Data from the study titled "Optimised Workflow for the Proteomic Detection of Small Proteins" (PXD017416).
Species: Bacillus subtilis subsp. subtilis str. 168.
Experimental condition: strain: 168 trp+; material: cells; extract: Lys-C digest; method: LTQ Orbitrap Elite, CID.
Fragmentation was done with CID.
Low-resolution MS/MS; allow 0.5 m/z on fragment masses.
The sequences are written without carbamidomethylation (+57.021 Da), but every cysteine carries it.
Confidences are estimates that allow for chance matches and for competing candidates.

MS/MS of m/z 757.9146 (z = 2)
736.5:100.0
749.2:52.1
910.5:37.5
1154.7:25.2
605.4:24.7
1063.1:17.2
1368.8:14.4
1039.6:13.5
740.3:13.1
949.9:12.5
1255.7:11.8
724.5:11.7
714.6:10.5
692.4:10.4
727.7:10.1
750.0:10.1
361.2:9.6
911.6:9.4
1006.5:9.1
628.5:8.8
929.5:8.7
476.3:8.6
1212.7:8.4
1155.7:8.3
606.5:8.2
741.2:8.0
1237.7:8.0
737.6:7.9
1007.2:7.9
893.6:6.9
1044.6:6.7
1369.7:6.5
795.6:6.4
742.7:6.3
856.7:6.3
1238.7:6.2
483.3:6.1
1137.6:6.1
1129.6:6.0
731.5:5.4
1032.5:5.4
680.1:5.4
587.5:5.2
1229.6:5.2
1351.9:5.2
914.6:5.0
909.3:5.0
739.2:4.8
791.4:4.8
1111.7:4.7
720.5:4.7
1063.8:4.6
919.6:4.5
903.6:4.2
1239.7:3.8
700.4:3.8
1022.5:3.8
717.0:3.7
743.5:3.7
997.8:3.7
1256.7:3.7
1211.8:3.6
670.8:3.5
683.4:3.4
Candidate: [Carbamyl]-LAVRLQADEDTLK - 0.90
PTMs: carbamylation on the N-terminus | Error: +3.1 ppm | Share of listed intensity explained: 49% | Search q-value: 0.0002 | Protein: Glycine--tRNA ligase beta subunit (glyS, P54381) | Species: Bacillus subtilis
Peak identities:
736.5:100.0 ?
749.2:52.1 precursor-H2O++
910.5:37.5 b8
1154.7:25.2 b10
605.4:24.7 y5
1063.1:17.2 ?
1368.8:14.4 b12
1039.6:13.5 b9
740.3:13.1 ?
949.9:12.5 ?
1255.7:11.8 b11
724.5:11.7 b6
714.6:10.5 ?
692.4:10.4 ?
727.7:10.1 ?
750.0:10.1 ?
361.2:9.6 y3
911.6:9.4 b8 isotope
1006.5:9.1 ?
628.5:8.8 b11++
929.5:8.7 ?
476.3:8.6 y4
1212.7:8.4 ?
1155.7:8.3 b10 isotope
606.5:8.2 y5 isotope
741.2:8.0 ?
1237.7:8.0 b11-H2O
737.6:7.9 ?
1007.2:7.9 ?
893.6:6.9 b8-NH3
1044.6:6.7 ?
1369.7:6.5 b12 isotope
795.6:6.4 b7
742.7:6.3 ?
856.7:6.3 ?
1238.7:6.2 ?
483.3:6.1 b4
1137.6:6.1 b10-NH3
1129.6:6.0 ?
731.5:5.4 ?
1032.5:5.4 y9
680.1:5.4 y12++
587.5:5.2 ?
1229.6:5.2 ?
1351.9:5.2 b12-NH3
914.6:5.0 ?
909.3:5.0 ?
739.2:4.8 ?
791.4:4.8 y7
1111.7:4.7 ?
720.5:4.7 y6
1063.8:4.6 ?
919.6:4.5 y8
903.6:4.2 ?
1239.7:3.8 ?
700.4:3.8 ?
1022.5:3.8 b9-NH3
717.0:3.7 ?
743.5:3.7 ?
997.8:3.7 ?
1256.7:3.7 b11 isotope
1211.8:3.6 ?
670.8:3.5 ?
683.4:3.4 ?